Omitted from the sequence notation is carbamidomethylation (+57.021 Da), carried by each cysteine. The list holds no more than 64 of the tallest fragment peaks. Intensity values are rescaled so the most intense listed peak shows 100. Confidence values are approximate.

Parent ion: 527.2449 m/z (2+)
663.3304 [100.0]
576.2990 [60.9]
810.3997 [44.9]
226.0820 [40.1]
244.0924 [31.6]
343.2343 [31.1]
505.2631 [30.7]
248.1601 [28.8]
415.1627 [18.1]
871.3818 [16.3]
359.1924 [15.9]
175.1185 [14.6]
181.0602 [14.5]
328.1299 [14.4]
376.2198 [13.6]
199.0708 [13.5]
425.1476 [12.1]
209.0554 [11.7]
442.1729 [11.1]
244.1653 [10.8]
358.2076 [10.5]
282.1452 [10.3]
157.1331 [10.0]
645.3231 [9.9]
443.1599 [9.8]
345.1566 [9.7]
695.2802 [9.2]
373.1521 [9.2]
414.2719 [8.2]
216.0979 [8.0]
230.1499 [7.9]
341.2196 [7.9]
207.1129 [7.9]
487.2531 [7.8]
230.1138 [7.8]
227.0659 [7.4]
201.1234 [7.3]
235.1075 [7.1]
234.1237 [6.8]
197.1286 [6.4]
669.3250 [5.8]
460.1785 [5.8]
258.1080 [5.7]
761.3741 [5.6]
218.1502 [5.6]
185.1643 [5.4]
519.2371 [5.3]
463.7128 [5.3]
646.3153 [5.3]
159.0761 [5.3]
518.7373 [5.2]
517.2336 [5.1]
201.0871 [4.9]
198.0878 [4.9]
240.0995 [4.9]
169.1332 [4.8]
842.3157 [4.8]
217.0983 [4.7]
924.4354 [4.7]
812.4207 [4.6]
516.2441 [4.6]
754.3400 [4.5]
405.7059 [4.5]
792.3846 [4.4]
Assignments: 248.1601 (y2 +TK); 376.2198 (y3 +Q); 505.2631 (y4 +E); 576.2990 (y5 +A); 663.3304 (y6 +S); 810.3997 (y7 +F); 405.7059 (y7++); 924.4354 (y8 +N); 244.0924 (b2 +EN); 230.1499 (y2-H2O); 358.2076 (y3-H2O); 359.1924 (y3-NH3); 487.2531 (y4-H2O); 645.3231 (y6-H2O); 792.3846 (y7-H2O); 226.0820 (b2-H2O); 227.0659 (b2-NH3); 373.1521 (b3-H2O); 460.1785 (b4-H2O); 216.0979 (a2); 518.7373 (parent-NH3++); 159.0761 (SA internal); 201.0871 (AE internal); 207.1129 (FS-CO internal); 217.0983 (FS-H2O internal); 230.1138 (QT internal); 235.1075 (FS internal); 240.0995 (EQ-H2O internal); 258.1080 (EQ internal); 519.2371 (parent-NH3++ isotope)
Match: ENFSAEQTK
Certainty: 0.99
Competing matches: n/a
Modified residues: none; Chemical formula: C44H68N12O18; Share of listed intensity explained: 61%

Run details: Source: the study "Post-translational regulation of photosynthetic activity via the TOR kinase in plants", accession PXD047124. The origin of the sample is Nicotiana benthamiana. Sample details: material: leaf; treatment: biotin labelling; time: 30 min; extract: streptavidin enrichment of biotinylated proteins. Protease used: trypsin. Instrument used: Q Exactive. Fragmentation used: HCD.